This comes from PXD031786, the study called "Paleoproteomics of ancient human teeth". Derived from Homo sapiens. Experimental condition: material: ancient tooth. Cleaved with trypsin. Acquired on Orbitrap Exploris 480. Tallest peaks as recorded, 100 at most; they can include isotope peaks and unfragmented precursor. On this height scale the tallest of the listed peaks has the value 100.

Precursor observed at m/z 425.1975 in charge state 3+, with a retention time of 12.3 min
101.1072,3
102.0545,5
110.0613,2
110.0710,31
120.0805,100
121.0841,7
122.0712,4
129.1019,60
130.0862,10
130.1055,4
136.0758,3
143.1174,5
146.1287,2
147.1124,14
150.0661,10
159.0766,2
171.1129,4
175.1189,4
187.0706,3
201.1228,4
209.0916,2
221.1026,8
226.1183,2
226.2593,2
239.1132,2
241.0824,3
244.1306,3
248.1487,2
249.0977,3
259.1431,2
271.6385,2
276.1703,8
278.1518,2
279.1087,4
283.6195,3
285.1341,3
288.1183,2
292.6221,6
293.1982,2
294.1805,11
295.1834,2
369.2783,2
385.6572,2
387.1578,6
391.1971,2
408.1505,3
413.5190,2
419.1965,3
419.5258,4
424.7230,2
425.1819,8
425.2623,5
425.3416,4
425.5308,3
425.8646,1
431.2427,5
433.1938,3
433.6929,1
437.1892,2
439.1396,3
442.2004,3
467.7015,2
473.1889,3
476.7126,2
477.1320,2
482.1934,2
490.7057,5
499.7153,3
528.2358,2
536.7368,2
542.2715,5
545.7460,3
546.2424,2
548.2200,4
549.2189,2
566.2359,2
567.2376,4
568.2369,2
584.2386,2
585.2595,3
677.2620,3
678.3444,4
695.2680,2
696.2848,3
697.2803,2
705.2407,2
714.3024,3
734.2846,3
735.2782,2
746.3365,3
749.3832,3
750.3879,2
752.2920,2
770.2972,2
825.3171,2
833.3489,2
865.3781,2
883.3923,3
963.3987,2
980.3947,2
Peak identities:
y1 +K: 147.1124
y2 +F: 294.1805
y3 +H: 431.2427
y4 +E[Cation:Al]: 584.2386
y4 2+: 292.6221
y6 +GE: 770.2972
y6 2+: 385.6572
y7 +L: 883.3923
y7 2+: 442.2004
y8 2+ +D: 499.7153
b2 +FK: 276.1703
b3 +D: 391.1971
b8: 980.3947
b8 2+: 490.7057
y1-H2O: 129.1019
y1-NH3: 130.0862
y4-H2O: 566.2359
y4-H2O 2+: 283.6195
y5-H2O: 695.2680
y6-H2O: 752.2920
y7-H2O: 865.3781
y7-H2O 2+: 433.1938
b2-NH3: 259.1431
b4-NH3 2+: 244.1306
b8-NH3 2+: 482.1934
prec-H2O 3+: 419.1965
prec-NH3 3+: 419.5258
internal-LG-CO: 143.1174
internal-GE-CO: 159.0766
internal-LG: 171.1129
internal-GE: 187.0706
internal-HF: 285.1341
internal-GEE[Cation:Al]H: 477.1320
K immonium: 101.1072
E immonium: 102.0545
H immonium: 110.0710
F immonium: 120.0805
F immonium isotope: 121.0841
y1-H2O isotope: 130.1055
y2 isotope: 295.1834
y7-H2O 2+ isotope: 433.6929
Plausible peptides:
1. FKDLGEEHFK, carrying an aluminium ion in place of three protons (+23.958 Da) at an undetermined site | 90%
Protein match: Albumin (ALB, P02769); Residues: 35-44; Species: Bos taurus; Precursor neutral mass: 1272.571 Da